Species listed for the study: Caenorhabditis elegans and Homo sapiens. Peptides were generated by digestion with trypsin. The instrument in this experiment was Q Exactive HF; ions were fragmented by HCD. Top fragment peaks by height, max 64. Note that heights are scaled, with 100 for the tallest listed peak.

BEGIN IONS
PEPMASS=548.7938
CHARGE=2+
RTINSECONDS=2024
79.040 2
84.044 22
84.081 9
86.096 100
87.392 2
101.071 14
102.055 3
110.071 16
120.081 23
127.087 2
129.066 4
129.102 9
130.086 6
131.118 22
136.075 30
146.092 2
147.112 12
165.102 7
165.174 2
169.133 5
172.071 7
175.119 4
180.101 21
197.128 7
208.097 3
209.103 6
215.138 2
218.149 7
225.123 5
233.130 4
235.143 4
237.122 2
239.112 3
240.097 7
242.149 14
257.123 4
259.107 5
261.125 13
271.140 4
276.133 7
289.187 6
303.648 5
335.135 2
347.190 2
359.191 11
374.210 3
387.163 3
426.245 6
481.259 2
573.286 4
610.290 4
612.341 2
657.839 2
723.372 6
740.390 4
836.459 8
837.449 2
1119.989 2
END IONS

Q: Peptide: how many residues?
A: Length: 9 residues.

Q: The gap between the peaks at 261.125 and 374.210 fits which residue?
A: The observed gap, 113.085, agrees with the residue mass of leucine or isoleucine (L/I), 113.084.

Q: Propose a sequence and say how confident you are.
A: IM(ox)LLNHPDK
Estimated probability: 0.99

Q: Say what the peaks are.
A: 147.11 y1 | 359.19 y3 | 610.29 y5 | 723.37 y6 | 836.46 y7 | 261.13 b2 | 374.21 b3 | 129.10 y1-H2O | 130.09 y1-NH3 | 197.13 b2-CH4SO | 233.13 a2 | 84.08 immonium K-NH3 | 86.10 immonium L/I | 110.07 immonium H

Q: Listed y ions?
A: y1, y3, y5, y6 and y7.

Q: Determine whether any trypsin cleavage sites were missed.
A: Missed cleavages: none.

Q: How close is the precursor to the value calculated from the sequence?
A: The theoretical value, m/z 548.7946, yields a relative error of -1.5 ppm.